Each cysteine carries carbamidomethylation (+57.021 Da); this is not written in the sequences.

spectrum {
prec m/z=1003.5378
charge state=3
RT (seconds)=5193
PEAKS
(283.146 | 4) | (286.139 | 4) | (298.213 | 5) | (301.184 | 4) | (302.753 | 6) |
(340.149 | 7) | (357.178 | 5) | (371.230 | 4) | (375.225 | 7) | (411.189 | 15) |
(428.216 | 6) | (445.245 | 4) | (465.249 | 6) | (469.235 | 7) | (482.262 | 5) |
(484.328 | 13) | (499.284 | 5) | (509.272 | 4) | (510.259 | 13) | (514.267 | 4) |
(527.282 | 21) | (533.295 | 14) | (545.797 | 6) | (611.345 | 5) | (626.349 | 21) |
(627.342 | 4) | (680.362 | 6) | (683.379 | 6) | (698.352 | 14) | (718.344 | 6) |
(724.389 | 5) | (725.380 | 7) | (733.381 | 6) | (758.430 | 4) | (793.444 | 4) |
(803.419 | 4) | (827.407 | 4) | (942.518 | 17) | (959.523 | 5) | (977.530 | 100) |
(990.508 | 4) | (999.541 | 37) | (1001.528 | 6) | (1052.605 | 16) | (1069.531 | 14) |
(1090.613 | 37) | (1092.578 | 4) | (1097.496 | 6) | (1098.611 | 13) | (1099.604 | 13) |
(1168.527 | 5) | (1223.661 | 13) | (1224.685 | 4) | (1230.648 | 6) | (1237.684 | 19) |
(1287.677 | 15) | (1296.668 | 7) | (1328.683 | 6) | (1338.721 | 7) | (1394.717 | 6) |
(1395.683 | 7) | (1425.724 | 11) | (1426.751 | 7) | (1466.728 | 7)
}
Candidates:
- QLDAVVGPNTILSSSTSTFLPSLFSADLK: good
PTMs: none; Molecular formula: C135H218N32O45; Calculated mass: 3007.5754 Da; Share of listed intensity explained: 47%; Bonds covered: 13 of 28; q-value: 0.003; Measured neutral mass: 3007.592 Da
Peaks accounted for:
* 286.139 = internal DAV
* 340.149 = b3-NH3
* 357.178 = b3
* 375.225 = y3
* 411.189 = b4-NH3
* 428.216 = b4
* 445.245 = internal FLPS
* 509.272 = b5-H2O
* 510.259 = b5-NH3
* 527.282 = b5
* 533.295 = y5
* 626.349 = b6
* 680.362 = y6
* 683.379 = b7
* 793.444 = y7
* 959.523 = y9-H2O
* 977.530 = y9
* 1090.613 = y10
* 1237.684 = y11
* 1338.721 = y12

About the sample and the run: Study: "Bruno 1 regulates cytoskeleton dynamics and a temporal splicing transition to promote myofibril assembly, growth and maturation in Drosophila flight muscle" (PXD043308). Species: Drosophila melanogaster. Experimental condition: material: flight muscle. The sample was digested using trypsin. MS instrument: Q Exactive HF | fragmentation: HCD.